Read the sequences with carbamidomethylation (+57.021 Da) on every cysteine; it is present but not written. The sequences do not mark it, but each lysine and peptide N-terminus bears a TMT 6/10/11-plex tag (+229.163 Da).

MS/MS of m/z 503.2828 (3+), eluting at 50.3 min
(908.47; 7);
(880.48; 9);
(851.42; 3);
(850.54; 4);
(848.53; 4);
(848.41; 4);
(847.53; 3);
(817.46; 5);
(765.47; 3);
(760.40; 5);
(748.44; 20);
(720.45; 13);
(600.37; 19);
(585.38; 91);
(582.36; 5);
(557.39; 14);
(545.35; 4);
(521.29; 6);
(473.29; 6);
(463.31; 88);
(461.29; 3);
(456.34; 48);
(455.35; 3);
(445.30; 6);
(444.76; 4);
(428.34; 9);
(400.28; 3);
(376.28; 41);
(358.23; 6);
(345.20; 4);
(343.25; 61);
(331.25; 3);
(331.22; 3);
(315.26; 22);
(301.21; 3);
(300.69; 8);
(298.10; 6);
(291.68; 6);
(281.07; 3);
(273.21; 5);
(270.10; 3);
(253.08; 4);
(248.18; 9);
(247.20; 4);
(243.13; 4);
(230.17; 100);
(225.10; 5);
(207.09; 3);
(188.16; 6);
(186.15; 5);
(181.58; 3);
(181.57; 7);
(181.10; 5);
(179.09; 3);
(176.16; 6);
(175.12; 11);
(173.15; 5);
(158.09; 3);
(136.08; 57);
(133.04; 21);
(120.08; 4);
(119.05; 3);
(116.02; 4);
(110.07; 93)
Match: LIEYCHSK
Assignment confidence: 0.99
Elemental formula: C62[13C]8H112N14[15N]2O18S
Monoisotopic mass: 1506.8270 Da
Matched intensity: 82%
Bond coverage: 7 of 7
Protein match: Aldo-keto reductase family 1 member B1 (Akr1b1, P45376)
Position in protein: 196-203
Protein's organism: Mus musculus
Precursor neutral mass: 1506.827 Da
Order taken from the database: none
Identified fragments: 230.17 [tag ion], 110.07 [immonium H], 585.38 [b3], 463.31 [y2], 343.25 [b1], 136.08 [immonium Y], 456.34 [b2], 376.28 [y1], 315.26 [a1], 133.04 [immonium C(cam)], 748.44 [b4], 600.37 [y3], 557.39 [a3], 720.45 [a4], 880.48 [a5], 428.34 [a2], 300.69 [y3(2+)], 908.47 [b5], 291.68 [y3-18(2+)], 445.30 [y2-18], 298.10 [int CH], 225.10 [int HS], 760.40 [y4], 582.36 [y3-18], 243.13 [int IE], 270.10 [int CH-28], 207.09 [int HS-18]

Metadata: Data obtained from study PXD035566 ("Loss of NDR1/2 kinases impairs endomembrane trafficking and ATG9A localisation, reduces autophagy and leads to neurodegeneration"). The sample analysed here came from Mus musculus. Sample conditions: strain: C57BL/6J background; material: hippocampus; time: postnatal day 20; extract: total proteome (phospho-enrichment flow-through), high-pH reversed-phase fraction; tmt mix: 5 control and 5 Ndr1/2 double knockout hippocampi; fraction: high-pH fraction 4. The digestion used trypsin. The peptide ions were fragmented by HCD; the mass spectrometer was Orbitrap Eclipse.